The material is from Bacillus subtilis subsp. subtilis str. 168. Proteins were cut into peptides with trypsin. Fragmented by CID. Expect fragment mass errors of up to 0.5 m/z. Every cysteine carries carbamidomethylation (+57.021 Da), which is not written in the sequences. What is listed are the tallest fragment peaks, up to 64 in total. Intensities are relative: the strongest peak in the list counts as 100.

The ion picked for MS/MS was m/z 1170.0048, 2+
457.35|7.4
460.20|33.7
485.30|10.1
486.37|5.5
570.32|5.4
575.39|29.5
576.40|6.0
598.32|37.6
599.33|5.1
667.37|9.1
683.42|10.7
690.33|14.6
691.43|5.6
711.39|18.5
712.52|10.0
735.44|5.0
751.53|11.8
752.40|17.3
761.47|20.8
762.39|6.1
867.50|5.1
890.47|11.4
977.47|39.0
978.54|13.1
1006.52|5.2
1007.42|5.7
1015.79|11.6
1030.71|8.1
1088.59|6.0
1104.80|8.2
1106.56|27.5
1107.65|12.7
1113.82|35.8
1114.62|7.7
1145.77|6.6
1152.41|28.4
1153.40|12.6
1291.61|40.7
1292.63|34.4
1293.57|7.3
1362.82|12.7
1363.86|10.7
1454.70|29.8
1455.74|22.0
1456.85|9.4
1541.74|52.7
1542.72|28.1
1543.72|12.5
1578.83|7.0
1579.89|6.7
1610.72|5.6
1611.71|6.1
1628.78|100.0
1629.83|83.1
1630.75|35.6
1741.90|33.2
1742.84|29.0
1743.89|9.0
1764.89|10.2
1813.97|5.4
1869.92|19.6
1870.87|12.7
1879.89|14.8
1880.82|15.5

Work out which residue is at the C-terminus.
R (arginine).

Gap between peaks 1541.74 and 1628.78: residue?
Subtraction gives 87.04, which matches the residue mass of serine (S) (87.03).

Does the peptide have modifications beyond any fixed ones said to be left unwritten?
Nope.

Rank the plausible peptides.
IPVCGAISSYNAESEADDMGPR
Match confidence: 99%
Competing matches: none close

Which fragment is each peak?
y15 (1628.78), y15 13C (1629.83), y14 (1541.74), y12 (1291.61), y9 (977.47), b6 (598.32), y21(2+) (1113.82), y12 13C (1292.63), y4 (460.20), y16 (1741.90), y13 (1454.70), y5 (575.39), y16 13C (1742.84), y14 13C (1542.72), y10 (1106.56), y13 13C (1455.74), y7 (761.47), y18 (1869.92), b7 (711.39), b18 13C (1880.82), b18 (1879.89), y6 (690.33), y9 13C (978.54), y10 13C (1107.65), b13 (1362.82), y18 13C (1870.87), y19(2+) (1015.79), y8 (890.47), a7 (683.42), b13 13C (1363.86), b17 (1764.89), b7 13C (712.52), y21-H2O(2+) (1104.80), b10-H2O (1030.71), b15 (1578.83), b15 13C (1579.89), b11-NH3 (1145.77), y15-NH3 (1611.71), y7 13C (762.39), y5 13C (576.40), y10-H2O (1088.59), y15-H2O (1610.72), y6 13C (691.43), a6 (570.32), y19-H2O(2+) (1006.52), b6 13C (599.33), b9-H2O (867.50)

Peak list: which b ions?
b6, b7, b13, b15, b17 and b18.

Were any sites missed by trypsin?
No, none.

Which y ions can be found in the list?
y4, y5, y6, y7, y8, y9, y10, y12, y13, y14, y15, y16, y18, y19 and y21.

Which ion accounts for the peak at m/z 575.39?
The peak at m/z 575.39 is the ion y5, which here means the last 5 residues (DMGPR), charge 1+.